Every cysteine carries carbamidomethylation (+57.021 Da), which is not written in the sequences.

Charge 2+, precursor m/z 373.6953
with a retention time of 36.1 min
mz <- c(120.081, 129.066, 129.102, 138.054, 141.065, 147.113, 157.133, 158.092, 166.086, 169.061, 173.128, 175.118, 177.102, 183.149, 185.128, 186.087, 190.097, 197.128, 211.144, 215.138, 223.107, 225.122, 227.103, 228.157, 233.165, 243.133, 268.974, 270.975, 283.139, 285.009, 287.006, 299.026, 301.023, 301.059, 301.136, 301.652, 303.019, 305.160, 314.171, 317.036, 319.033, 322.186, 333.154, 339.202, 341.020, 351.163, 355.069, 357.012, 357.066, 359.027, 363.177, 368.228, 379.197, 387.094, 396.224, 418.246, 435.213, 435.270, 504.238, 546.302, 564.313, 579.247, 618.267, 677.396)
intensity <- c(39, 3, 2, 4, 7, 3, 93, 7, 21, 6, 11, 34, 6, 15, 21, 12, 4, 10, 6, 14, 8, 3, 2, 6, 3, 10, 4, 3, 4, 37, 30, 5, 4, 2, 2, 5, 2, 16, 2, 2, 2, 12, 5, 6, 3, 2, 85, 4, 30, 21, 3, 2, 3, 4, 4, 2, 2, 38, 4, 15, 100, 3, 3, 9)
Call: ANPIQGF
Chance of being right: 50%
Also possible: something unlisted (50%)
Measured neutral mass: 745.376 Da
What each peak is:
- 120.081: Imm-F
- 158.092: a(2)+
- 166.086: y(1)+
- 169.061: b(2)-NH3+
- 186.087: b(2)+
- 223.107: y(2)+
- 283.139: b(3)+
- 333.154: y(3)-H2O+
- 351.163: y(3)+
- 368.228: a(4)+
- 379.197: b(4)-NH3+
- 396.224: b(4)+

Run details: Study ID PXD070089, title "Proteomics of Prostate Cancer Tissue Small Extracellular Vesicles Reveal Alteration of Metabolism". Sample from Mus musculus. Conditions of this sample: material: prostate tissue small extracellular vesicles; extract: ultracentrifugation with iodixanol density cushion. Digestion was done with trypsin. Peptides were fragmented with HCD and the spectra were recorded on Q Exactive HF.